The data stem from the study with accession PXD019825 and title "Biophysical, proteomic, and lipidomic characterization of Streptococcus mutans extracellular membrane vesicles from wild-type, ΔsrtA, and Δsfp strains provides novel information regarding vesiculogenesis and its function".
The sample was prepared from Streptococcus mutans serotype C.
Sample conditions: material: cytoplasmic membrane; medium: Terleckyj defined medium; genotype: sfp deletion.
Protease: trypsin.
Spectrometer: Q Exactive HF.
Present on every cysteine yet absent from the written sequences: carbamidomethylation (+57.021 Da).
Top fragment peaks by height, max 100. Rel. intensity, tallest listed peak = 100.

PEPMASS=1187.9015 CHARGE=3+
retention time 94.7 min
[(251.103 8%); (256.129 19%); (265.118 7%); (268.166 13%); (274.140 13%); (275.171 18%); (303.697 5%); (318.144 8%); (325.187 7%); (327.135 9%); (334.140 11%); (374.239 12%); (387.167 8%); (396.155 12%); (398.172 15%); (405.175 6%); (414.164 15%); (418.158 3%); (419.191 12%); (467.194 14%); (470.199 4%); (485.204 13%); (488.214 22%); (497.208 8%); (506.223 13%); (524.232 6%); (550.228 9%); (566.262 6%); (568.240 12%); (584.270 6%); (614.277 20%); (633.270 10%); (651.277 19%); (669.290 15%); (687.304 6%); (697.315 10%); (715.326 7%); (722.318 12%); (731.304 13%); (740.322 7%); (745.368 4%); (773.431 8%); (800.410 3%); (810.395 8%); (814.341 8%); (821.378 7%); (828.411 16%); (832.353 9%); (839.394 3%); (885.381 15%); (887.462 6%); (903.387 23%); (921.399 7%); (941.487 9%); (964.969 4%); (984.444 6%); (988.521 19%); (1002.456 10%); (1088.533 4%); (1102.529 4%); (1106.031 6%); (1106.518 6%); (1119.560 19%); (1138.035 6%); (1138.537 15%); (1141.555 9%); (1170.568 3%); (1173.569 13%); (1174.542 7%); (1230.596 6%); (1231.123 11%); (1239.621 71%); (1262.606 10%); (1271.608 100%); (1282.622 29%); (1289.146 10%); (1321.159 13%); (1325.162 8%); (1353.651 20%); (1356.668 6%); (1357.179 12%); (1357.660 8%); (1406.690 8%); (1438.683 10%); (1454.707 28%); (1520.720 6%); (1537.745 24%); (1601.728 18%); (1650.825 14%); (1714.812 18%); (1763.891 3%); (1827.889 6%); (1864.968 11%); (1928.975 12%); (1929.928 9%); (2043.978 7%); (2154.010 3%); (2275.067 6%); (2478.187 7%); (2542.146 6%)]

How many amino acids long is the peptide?
It has 33 residues.

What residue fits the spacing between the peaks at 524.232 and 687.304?
The residue mass of tyrosine (Y) is 163.063, which matches the gap of 163.072.

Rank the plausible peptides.
TATYSYYAVPVAGSSDTLLM[Oxidation]TAYMTNRNEVAGK (99%)

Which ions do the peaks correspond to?
y3 (275.171); y4 (374.239); y7 (773.431); y8 (887.462); y9 (988.521); y10 (1119.560); y11 (1282.622); y12 (1353.651); y13 (1454.707); y14 (1601.728); y15 (1714.812); y16 (1827.889); y17 (1928.975); y17^2+ (964.969); y18 (2043.978); y21 (2275.067); y21^2+ (1138.035); y22^2+ (1173.569); y24^2+ (1271.608); y25^2+ (1321.159); y26^2+ (1356.668); b3 (274.140); b5 (524.232); b6 (687.304); b8 (921.399); y10-17 (1102.529); y14-64 (1537.745); y15-64 (1650.825); y17-64 (1864.968); y21-64^2+ (1106.031); y22-64^2+ (1141.555); y24-64^2+ (1239.621); y24-18^2+ (1262.606); y25-64^2+ (1289.146); b3-18 (256.129); b4-18 (419.191); b5-18 (506.223); b6-18 (669.290); b7-18 (832.353); b8-18 (903.387); b9-18 (1002.456); internal YS (251.103); internal TY (265.118); internal AVP (268.166); internal PVAG (325.187); internal YY (327.135); internal YMT (396.155); internal YYA (398.172); internal YSY (414.164); internal TAYM (467.194); internal SYYA (485.204); y21^2+ iso1 (1138.537); y26^2+ iso1 (1357.179)